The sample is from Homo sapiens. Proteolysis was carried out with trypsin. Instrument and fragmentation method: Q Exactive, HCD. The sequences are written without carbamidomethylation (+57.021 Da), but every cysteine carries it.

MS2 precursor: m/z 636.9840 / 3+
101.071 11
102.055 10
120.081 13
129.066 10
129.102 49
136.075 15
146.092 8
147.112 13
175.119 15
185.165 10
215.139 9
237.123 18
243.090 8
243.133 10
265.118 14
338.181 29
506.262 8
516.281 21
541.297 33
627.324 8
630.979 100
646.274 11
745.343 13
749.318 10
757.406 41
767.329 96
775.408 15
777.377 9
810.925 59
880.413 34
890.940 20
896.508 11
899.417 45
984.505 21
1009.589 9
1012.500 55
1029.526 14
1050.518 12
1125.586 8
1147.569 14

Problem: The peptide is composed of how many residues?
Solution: Peptide length = 16 residues.

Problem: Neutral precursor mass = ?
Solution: With 1.00728 as the proton mass, (m/z − 1.00728) × 3 = 1907.930 Da.

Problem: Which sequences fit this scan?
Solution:
  QCAFRVPGLIEGNEYR (99%)

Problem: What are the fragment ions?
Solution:
- a1, 101.071
- imm(E), 102.055
- imm(F), 120.081
- imm(Y), 136.075
- y1, 175.119
- internal-IE-CO, 215.139
- internal-IE, 243.133
- y2, 338.181
- b9-H2O(2+), 506.262
- b11-H2O(2+), 627.324
- precursor-H2O(3+), 630.979
- b5-NH3, 646.274
- b6-NH3, 745.343
- y6-H2O, 749.318
- y6, 767.329
- y13(2+), 775.408
- b14-H2O(2+), 777.377
- y14(2+), 810.925
- y7, 880.413
- y15(2+), 890.940
- b8-NH3, 899.417
- b9-NH3, 1012.500
- b9, 1029.526
- y9, 1050.518
- b10-NH3, 1125.586
- y10, 1147.569

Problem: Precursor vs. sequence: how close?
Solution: Theory gives m/z 636.9843; the error is then -0.5 ppm.

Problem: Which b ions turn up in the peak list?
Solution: b9.

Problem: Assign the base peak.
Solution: The identity of the m/z 630.979 peak is precursor-H2O(3+): the whole peptide after loss of water.

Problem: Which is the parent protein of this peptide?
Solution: Titin (TTN, Q8WZ42), residues 18788 to 18803.